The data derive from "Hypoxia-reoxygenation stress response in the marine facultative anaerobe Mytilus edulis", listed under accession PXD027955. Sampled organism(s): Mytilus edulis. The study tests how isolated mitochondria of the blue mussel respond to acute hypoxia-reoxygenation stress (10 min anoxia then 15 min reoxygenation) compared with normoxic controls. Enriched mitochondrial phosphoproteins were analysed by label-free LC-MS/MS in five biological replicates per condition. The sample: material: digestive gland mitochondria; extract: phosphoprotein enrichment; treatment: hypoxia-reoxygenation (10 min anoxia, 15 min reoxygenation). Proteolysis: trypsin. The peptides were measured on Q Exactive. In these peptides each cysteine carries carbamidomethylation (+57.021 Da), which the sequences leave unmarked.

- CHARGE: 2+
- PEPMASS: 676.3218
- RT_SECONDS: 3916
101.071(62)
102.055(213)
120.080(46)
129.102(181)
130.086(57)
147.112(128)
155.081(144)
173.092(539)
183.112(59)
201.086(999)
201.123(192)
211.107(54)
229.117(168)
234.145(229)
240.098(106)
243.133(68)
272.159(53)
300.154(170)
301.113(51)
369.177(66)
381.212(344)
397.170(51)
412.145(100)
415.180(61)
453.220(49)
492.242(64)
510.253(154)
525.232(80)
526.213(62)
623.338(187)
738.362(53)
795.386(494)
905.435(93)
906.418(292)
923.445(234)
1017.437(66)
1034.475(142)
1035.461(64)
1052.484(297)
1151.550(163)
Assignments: 147.112 = y1; 234.145 = y2; 381.212 = y3; 510.253 = y4; 623.338 = y5; 738.362 = y6; 795.386 = y7; 923.445 = y8; 1052.484 = y9; 1151.550 = y10; 201.086 = b2; 300.154 = b3; 129.102 = y1-H2O; 130.086 = y1-NH3; 492.242 = y4-H2O; 905.435 = y8-H2O; 906.418 = y8-NH3; 453.220 = y8-H2O^2+; 1034.475 = y9-H2O; 1035.461 = y9-NH3; 173.092 = a2; 272.159 = a3; 201.123 = internal-EV-CO; 211.107 = internal-EV-H2O; 229.117 = internal-EV; 243.133 = internal-LE; 301.113 = internal-QGD; 415.180 = internal-GDLE; 101.071 = imm. Q; 102.055 = imm. E; 120.080 = imm. F
Possible identities:
* AEVEQGDLEFSK, 0.99
Mods: none
Molecular formula: C58H90N14O23
Theoretical neutral mass: 1350.6303 Da
Precursor mass error: -0.9 ppm
Bonds covered: 10 of 11
Organism: Mytilus edulis